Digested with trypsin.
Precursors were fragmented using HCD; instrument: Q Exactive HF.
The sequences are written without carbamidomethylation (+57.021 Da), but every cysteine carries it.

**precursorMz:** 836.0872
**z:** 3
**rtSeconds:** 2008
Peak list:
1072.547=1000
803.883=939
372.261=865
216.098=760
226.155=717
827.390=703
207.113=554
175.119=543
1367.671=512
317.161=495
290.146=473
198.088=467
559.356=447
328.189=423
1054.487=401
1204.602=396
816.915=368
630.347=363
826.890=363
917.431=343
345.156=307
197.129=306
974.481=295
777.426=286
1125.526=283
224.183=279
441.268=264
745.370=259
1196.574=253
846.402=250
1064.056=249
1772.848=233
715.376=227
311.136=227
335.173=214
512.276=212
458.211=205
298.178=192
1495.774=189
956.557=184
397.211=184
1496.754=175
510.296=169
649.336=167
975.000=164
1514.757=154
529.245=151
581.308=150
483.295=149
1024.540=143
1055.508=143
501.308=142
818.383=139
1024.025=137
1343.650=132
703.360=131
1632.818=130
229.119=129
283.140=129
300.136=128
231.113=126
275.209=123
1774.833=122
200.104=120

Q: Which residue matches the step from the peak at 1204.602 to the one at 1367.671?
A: Taking the difference yields 163.069, in agreement with tyrosine (Y), residue mass 163.063.

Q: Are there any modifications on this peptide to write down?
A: No, there is none to report.

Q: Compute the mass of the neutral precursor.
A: Mass (neutral) 2505.240 Da, computed as (m/z − 1.00728) × 3.

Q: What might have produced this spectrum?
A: GASFPVTVDHKYGSTTIDEEPKK [99%]

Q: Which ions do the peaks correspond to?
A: 198.088 (b(3)-18) | 216.098 (b(3)) | 275.209 (y(2)) | 298.178 (PVT internal) | 345.156 (b(4)-18) | 372.261 (y(3)) | 483.295 (y(4)-18) | 501.308 (y(4)) | 512.276 (PVTVD internal) | 630.347 (y(5)) | 649.336 (PVTVDH internal) | 745.370 (y(6)) | 816.915 (y(14)^2) | 974.481 (y(17)^2) | 1024.025 (y(18)^2) | 1072.547 (y(19)^2) | 1204.602 (y(11)) | 1367.671 (y(12)) | 1495.774 (y(13)) | 1632.818 (y(14))
Probably mixed in: QAGAFAAHAAEQLDDR, charge 2, m/z 835.90; its peaks: 175.119 (y(1)) | 200.104 (b(2)) | 290.146 (y(2)) | 846.402 (y(7)) | 917.431 (y(8)) | 1054.487 (y(9)) | 1125.526 (y(10)) | 1196.574 (y(11))